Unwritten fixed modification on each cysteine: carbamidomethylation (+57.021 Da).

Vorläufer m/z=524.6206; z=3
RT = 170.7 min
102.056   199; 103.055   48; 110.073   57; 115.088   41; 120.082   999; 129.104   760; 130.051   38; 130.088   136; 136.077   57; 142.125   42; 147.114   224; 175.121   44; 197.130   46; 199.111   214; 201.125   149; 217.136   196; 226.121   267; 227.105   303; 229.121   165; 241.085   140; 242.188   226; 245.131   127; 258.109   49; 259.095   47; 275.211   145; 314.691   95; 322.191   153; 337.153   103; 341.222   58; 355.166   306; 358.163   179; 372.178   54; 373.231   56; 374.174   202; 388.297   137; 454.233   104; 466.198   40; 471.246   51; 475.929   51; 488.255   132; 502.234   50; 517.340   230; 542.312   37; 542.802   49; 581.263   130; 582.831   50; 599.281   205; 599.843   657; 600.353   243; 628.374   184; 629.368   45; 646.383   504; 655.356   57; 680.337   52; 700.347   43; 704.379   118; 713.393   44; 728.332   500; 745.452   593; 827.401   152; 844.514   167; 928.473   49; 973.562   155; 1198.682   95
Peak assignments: 120.082: F immonium, 129.104: y1-H2O, 599.843: y10++, 745.452: y6, 646.383: y5, 728.332: b6, 355.166: internal EPQ, 227.105: internal PE, 226.121: internal PQ, 517.340: y4, 242.188: internal LK, 147.114: y1, 199.111: internal PE-CO, 599.281: b5, 374.174: b3, 102.056: E immonium, 217.136: a2, 628.374: y5-H2O, 358.163: internal VEE, 844.514: y7, 229.121: internal EV, 973.562: y8, 827.401: b7, 201.125: internal EV-CO, 275.211: y2, 241.085: internal EE-H2O, 388.297: y3, 130.088: y1-NH3, 581.263: internal PEPQE, 245.131: b2, 704.379: y12-NH3++, 454.233: internal PQEV, 337.153: internal EPQ-H2O, 1198.682: y10, 314.691: y5-H2O++, 655.356: y11-H2O++, 373.231: y6++, 372.178: internal EEL, 471.246: internal VEEL, 542.802: y9-NH3++, 258.109: internal QE, 259.095: internal EE, 542.312: y9-H2O++
ID: FPEPQEVVEELKK
Assignment confidence: fairly high
Error: +10.0 ppm; Explained intensity: 87%; Cleavages seen: 10 of 12; Measured neutral mass: 1570.840 Da; Stretches of unproven order: F1-P2, P4-Q5

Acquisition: Biological source: Homo sapiens. Sample conditions: material: cell line. Peptides were fragmented with HCD.